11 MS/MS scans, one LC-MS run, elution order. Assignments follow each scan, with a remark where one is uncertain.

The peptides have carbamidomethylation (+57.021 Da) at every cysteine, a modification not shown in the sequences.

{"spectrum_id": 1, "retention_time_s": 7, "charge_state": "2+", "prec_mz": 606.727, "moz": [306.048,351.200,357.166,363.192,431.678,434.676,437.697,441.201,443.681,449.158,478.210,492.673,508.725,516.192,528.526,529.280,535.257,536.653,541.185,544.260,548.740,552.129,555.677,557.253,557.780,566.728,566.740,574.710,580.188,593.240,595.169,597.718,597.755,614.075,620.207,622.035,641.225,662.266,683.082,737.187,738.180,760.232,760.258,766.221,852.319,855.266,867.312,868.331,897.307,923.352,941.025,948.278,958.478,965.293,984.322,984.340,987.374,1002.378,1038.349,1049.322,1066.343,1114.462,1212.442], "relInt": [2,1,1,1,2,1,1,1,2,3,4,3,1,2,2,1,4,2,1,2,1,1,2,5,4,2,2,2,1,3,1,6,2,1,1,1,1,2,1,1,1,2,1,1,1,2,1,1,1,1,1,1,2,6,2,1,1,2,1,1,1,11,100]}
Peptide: LDSHS[Phospho]DDDTK
ID confidence: 98%
Also possible: none
Intensity explained: 63%; Residues whose order the peaks leave open: L1-D2
Peak labels:
  363.192 y3 +DTK
  478.210 y4 +D
  593.240 y5 +D
  760.232 y6 +S[Phospho]
  897.307 y7 +H
  449.158 y7²⁺
  984.322 y8 +S
  492.673 y8²⁺
  620.207 b5
  965.293 b8 +DDD
  1066.343 b9 +T
  662.266 y6-H3PO4
  443.681 y8-H3PO4²⁺
  541.185 y9-H2O²⁺
  867.312 b8-H3PO4
  1038.349 a9
  597.718 precursor-H2O²⁺
  1212.442 precursor

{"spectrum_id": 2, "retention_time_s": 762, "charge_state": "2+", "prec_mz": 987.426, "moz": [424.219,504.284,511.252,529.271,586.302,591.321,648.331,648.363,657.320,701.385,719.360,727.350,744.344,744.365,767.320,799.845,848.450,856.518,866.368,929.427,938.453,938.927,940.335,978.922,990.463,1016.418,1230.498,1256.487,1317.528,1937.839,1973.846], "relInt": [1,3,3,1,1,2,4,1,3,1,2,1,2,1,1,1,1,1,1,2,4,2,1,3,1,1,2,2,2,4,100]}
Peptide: LEQASGASSS[Phospho]QEAGSSQAAK
ID confidence: 50%
Also possible: LEQASGASS[Phospho]SQEAGSSQAAK - 40%
These differ only in where the modification sits.
Peak labels (first sequence):
  504.284 y5
  591.321 y6 +S
  648.331 y7 +G
  719.360 y8 +A
  1230.498 y12
  1317.528 y13 +S
  866.368 y18²⁺
  529.271 b5
  657.320 b7 +GA
  744.344 b8 +S
  424.219 b4-H2O
  511.252 b5-H2O
  938.453 precursor-H3PO4²⁺
  978.922 precursor-NH3²⁺
  1973.846 precursor

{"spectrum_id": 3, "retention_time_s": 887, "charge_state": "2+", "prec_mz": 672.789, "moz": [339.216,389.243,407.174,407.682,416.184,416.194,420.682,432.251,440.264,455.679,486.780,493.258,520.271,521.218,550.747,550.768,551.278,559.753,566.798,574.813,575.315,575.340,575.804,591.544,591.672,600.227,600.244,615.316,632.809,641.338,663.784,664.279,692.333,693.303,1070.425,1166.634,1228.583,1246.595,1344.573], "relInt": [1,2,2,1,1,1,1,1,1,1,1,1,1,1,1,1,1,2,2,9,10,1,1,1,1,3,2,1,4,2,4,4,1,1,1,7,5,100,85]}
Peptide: RS[Phospho]LTNS[Phospho]HLEK
ID confidence: 70%
Also possible: RSLT[Phospho]NS[Phospho]HLEK - 20%
These differ only in where the modification sits.
Peak labels (first sequence):
  389.243 y3 +LEK
  693.303 y5 +S[Phospho]H
  339.216 b3-H3PO4
  440.264 b4-H3PO4
  521.218 b4-NH3
  550.747 b9-H3PO4²⁺
  663.784 precursor-H2O²⁺
  664.279 precursor-NH3²⁺
  1344.573 precursor

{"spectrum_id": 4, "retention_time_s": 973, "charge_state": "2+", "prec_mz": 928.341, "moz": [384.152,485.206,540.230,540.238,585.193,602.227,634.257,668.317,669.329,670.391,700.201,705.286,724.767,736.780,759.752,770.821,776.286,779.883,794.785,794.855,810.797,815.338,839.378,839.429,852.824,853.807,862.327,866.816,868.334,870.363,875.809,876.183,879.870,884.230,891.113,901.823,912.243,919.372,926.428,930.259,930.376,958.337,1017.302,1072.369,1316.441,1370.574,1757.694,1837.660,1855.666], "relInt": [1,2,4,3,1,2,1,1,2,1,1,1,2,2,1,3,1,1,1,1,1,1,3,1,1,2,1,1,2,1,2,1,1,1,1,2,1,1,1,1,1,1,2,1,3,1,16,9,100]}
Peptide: SMGS[Phospho]QEDDSGNKPSSYS
ID confidence: 50%
Also possible: S[Phospho]MGSQEDDSGNKPSSYS - 40%
These differ only in where the modification sits.
Peak labels (first sequence):
  540.230 y5
  668.317 y6 +K
  839.378 y8 +GN
  926.428 y9 +S
  700.201 b6
  930.259 b8 +DD
  1017.302 b9 +S
  1316.441 b12 +GNK
  875.809 b16²⁺
  634.257 y12-H2O²⁺
  810.797 y15-NH3²⁺
  602.227 b6-H3PO4
  912.243 b8-H2O
  866.816 b16-H2O²⁺
  1855.666 precursor

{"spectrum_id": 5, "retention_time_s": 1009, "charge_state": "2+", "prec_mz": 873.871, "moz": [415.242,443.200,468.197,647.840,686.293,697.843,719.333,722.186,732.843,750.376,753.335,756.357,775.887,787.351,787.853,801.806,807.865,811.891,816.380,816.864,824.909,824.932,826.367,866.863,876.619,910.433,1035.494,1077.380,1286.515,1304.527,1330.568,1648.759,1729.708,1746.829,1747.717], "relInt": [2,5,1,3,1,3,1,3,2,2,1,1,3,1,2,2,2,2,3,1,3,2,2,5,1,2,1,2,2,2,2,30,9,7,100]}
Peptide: RGNDPLTSS[Phospho]PGRS[Phospho]SR
ID confidence: 10%
Also possible: RGNDPLTSS[Phospho]PGRSS[Phospho]R - 10%; RGNDPLTS[Phospho]SPGRS[Phospho]SR - 10%; RGNDPLTS[Phospho]SPGRSS[Phospho]R - 10%; something unlisted - 60%
These differ only in where the modification sits.
Peak labels (first sequence):
  1304.527 y11
  443.200 b4
  1077.380 y9-NH3
  1286.515 y11-H2O
  910.433 b9-H3PO4

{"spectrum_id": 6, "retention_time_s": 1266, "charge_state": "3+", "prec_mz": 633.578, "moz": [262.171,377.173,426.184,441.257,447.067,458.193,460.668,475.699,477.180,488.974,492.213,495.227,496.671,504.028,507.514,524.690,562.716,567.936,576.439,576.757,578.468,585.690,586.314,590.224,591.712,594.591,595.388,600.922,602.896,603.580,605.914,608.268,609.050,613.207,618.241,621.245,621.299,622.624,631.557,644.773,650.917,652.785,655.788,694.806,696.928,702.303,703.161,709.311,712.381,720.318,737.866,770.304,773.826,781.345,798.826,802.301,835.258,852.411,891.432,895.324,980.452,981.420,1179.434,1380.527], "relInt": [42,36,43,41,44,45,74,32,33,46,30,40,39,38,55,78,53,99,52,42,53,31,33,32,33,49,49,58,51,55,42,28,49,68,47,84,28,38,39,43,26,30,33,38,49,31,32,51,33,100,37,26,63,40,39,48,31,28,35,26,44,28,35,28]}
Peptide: HREDS[Phospho]DVEMVEDDSR
ID confidence: 90%
Also possible: none
Intensity explained: 20%; Residues whose order the peaks leave open: H1-E8, D13-R15
Peak labels:
  377.173 y3 +DSR
  492.213 y4 +D
  621.245 y5 +E
  720.318 y6 +V
  426.184 y7²⁺ +M
  524.690 b8²⁺
  1179.434 b9 +M
  702.303 y6-H2O
  475.699 b8-H3PO4²⁺
  770.304 b13-H3PO4²⁺
  600.922 precursor-H3PO4³⁺

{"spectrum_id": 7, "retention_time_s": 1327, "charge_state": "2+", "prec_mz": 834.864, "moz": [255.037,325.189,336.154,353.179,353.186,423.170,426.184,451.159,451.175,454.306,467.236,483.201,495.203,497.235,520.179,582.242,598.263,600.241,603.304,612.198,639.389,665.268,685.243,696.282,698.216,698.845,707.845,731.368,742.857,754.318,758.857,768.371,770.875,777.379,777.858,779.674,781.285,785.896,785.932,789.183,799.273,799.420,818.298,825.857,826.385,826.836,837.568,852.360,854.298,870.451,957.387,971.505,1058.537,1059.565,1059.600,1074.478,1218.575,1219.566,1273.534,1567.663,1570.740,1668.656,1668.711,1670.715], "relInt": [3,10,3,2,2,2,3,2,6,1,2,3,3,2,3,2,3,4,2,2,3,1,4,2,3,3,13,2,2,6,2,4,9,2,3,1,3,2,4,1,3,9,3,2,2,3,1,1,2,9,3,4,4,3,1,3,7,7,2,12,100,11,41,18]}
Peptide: SS[Phospho]PVCSTAPVETEPK
ID confidence: 50%
Also possible: S[Phospho]SPVCSTAPVETEPK - 50%
These differ only in where the modification sits.
Peak labels (first sequence):
  603.304 y5
  799.420 y7 +PV
  870.451 y8 +A
  971.505 y9 +T
  1058.537 y10 +S
  1218.575 y11 +C
  707.845 y13²⁺ +PV
  255.037 b2 +SS[Phospho]
  451.159 b4 +PV
  698.216 b6 +CS
  799.273 b7 +T
  698.845 y13-H2O²⁺
  353.179 b4-H3PO4
  600.241 b6-H3PO4
  825.857 precursor-H2O²⁺
  1668.711 precursor

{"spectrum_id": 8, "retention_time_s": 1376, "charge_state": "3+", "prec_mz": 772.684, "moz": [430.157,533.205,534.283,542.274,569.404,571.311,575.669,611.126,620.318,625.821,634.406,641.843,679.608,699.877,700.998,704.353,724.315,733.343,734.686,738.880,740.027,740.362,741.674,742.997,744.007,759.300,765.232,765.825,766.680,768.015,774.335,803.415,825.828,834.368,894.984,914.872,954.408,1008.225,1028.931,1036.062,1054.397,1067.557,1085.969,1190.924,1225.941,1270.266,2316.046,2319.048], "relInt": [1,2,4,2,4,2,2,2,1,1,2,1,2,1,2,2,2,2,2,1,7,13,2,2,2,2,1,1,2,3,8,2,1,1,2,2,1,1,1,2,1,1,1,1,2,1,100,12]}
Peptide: SESGS[Phospho]PSAGGHSKPPHS[Phospho]PLVLK
ID confidence: 50%
Also possible: S[Phospho]ESGSPSAGGHSKPPHS[Phospho]PLVLK - 25%; SES[Phospho]GSPSAGGHSKPPHS[Phospho]PLVLK - 10%; something unlisted - 15%
These differ only in where the modification sits.
Peak labels (first sequence):
  569.404 y5
  1067.557 y9
  534.283 y9²⁺
  641.843 y11²⁺ +SK
  738.880 y13²⁺ +GH
  1028.931 b20²⁺
  430.157 b5-H3PO4
  765.232 b8-H2O
  740.027 precursor-H3PO4³⁺
  766.680 precursor-H2O³⁺
  740.362 precursor-H3PO4³⁺ M+1

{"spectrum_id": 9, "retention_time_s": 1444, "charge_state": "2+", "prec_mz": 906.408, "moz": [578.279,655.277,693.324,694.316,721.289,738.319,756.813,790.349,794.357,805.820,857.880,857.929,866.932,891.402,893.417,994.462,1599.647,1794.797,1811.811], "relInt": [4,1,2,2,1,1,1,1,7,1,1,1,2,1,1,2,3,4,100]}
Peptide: VLAQY[Phospho]YTVTDEHHR
ID confidence: 85%
Also possible: something unlisted - 15%
Intensity explained: 13%; Residues whose order the peaks leave open: V1-L2, A3-Y5, T9-D10, E11-R14
Peak labels:
  578.279 y4
  794.357 y6 +TD
  893.417 y7 +V
  994.462 y8 +T
  1599.647 y12
  655.277 b5

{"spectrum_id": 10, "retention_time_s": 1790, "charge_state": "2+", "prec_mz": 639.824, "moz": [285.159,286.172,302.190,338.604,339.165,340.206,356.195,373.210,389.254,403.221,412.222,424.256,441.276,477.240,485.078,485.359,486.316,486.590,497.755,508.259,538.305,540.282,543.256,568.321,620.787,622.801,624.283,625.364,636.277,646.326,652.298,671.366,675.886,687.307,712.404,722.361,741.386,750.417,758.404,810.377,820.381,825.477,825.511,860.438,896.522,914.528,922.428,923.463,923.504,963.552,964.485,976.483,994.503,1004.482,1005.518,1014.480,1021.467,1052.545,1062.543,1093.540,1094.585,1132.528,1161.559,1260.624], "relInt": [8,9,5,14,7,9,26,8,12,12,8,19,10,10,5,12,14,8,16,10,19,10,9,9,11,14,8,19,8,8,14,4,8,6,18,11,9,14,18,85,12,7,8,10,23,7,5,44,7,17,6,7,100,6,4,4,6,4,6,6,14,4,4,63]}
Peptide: NAVALSAS[Phospho]PQLK
ID confidence: 99%
Also possible: none
Intensity explained: 44%; Residues whose order the peaks leave open: N1-V3, S6-A7, S8-L11
Peak labels:
  652.298 y5
  810.377 y7 +SA
  923.463 y8 +L
  994.503 y9 +A
  497.755 y9²⁺
  285.159 b3 +NAV
  356.195 b4 +A
  1132.528 b11
  625.364 y6-H3PO4
  712.404 y7-H3PO4
  825.477 y8-H3PO4
  896.522 y9-H3PO4
  976.483 y9-H2O
  339.165 b4-NH3
  538.305 b6-H2O

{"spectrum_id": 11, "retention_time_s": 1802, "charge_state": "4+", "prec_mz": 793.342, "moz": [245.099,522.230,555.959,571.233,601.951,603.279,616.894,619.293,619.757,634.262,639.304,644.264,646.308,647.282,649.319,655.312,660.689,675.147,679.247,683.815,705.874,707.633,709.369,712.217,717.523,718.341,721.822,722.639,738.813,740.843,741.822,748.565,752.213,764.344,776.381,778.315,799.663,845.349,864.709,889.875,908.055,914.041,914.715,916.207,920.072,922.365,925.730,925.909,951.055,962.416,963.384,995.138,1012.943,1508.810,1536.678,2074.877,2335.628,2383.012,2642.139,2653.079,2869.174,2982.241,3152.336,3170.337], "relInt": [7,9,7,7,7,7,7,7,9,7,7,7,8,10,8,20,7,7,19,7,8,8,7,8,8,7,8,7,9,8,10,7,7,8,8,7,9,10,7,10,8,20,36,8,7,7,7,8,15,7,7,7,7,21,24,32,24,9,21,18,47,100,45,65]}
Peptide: STLESEKPGS[Phospho]PEAAETS[Phospho]PPSNIIDHCEK
ID confidence: 75%
Also possible: something unlisted - 25%
Peak labels:
  655.312 y11²⁺
  738.813 y12²⁺ +S[Phospho]
  2074.877 y18
  2653.079 y23
  914.041 y24³⁺ +S
  2869.174 y25 +E
  2982.241 y26 +L
  647.282 b6
  646.308 y11-H2O²⁺
  845.349 y14-NH3²⁺
  2642.139 y24-H3PO4
  619.293 a6
  3170.337 precursor

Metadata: Species sampled: Homo sapiens. The proteins underwent trypsin digestion.